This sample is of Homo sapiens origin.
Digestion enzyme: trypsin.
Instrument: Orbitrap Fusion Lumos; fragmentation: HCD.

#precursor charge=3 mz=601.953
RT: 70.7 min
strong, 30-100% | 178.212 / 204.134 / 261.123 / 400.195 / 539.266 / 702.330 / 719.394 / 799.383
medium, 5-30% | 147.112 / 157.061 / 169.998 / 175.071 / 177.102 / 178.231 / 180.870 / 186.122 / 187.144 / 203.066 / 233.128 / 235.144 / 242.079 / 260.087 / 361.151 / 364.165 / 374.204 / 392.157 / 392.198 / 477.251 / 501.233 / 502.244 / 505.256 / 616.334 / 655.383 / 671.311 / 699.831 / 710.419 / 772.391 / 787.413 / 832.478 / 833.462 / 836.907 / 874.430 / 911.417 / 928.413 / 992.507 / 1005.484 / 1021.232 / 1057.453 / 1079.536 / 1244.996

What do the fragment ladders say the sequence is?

The precursor's neutral mass is 1802.837 Da, given m/z 601.953 and charge 3+.

From the C-terminus, the y series, with water plus one proton (19.018) as its origin:
y1 147.112: +128.094 = K
y2 204.134: +57.022 = G
y4 392.198: +188.064 = a gap that could be G + M, or S + T
y5 539.266: +147.068 = F
y6 702.330: +163.064 = Y
y7 799.383: +97.053 = P
y8 928.413: +129.030 = E
y9 1057.453: +129.040 = E
How far from the last y ion to MH+? 746.39 = a stretch that the mass alone does not identify

Start at 1.007 (a proton) and follow the b series from the N-terminus:
b ion 392.157: +391.150 = a stretch that the mass alone does not identify
b ion 505.256: +113.099 = L/I
b ion 1005.484: +500.228 = a stretch that the mass alone does not identify

Given the precursor mass, the b ion at 505.256 and the y ion at 1057.453 break bonds that are 242.14 apart: a gap that could be E + L/I, or K + N

Reading, N- to C-terminus: [391.150 Da]L[242.14 Da]EEPYF[188.064 Da]GK (unresolved stretches are given as masses). Each L may be isoleucine.

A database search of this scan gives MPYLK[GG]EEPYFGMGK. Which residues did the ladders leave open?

MPY accounts for the 391.150 gap (calc. 391.157).
K[GG] accounts for the 242.14 gap (calc. 242.138).
GM accounts for the 188.064 gap (calc. 188.062).
Peptide mass: 1802.837 Da (calculated).

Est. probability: 99%
Marked peaks: 799.383 is y7, 539.266 is y5, 400.195 is y7 2+, 702.330 is y6, 204.134 is y2, 364.165 is a3, 477.251 is a4, 392.198 is y4, 1057.453 is y9, 836.907 is y13 2+, 505.256 is b4, 392.157 is b3, 874.430 is internal PYLK[GG]EE, 501.233 is internal K[GG]EE, 147.112 is y1, 928.413 is y8, 1005.484 is b7, 186.122 is y2-H2O